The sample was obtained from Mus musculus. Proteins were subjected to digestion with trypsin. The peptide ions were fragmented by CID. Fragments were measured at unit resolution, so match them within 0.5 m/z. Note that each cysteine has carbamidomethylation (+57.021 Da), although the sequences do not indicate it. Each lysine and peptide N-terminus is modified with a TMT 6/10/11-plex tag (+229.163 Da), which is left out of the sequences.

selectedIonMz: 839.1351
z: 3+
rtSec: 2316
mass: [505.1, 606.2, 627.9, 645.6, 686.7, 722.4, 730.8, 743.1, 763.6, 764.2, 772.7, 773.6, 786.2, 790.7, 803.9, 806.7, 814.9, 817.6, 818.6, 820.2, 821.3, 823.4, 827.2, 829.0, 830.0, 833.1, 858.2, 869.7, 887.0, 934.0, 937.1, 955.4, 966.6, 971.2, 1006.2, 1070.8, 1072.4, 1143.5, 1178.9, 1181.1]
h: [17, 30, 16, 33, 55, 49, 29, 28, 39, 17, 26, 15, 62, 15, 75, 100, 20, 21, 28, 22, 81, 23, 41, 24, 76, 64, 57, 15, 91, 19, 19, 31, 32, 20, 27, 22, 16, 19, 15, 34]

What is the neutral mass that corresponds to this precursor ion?
2514.383 Da. Working: subtract the proton mass 1.00728 from the m/z, then multiply by 3.

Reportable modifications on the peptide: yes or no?
No modification to report.

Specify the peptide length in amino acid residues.
It has 17 residues.

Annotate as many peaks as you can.
y2 505.1
y3 606.2
y4 743.1
y5 858.2
y6 971.2
y7 1072.4
y8 1143.5
b9++ 686.7
b10++ 722.4
b11++ 772.7
b13++ 887.0
b14++ 955.4
b15++ 1006.2
b16++ 1070.8
y13-H2O++ or b12-H2O++ 820.2
p-H2O+++ 833.1

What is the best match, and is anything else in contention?
- KATVGQAEEATIDHTEK: 0.99

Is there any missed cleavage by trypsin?
Cleavage was missed after K1, for a total of 1.

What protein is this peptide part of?
A-kinase anchor protein 5 (Akap5, D3YVF0), residues 377 to 393.

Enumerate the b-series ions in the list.
b9, b10, b11, b13, b14, b15 and b16.

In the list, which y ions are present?
y2, y3, y4, y5, y6, y7 and y8.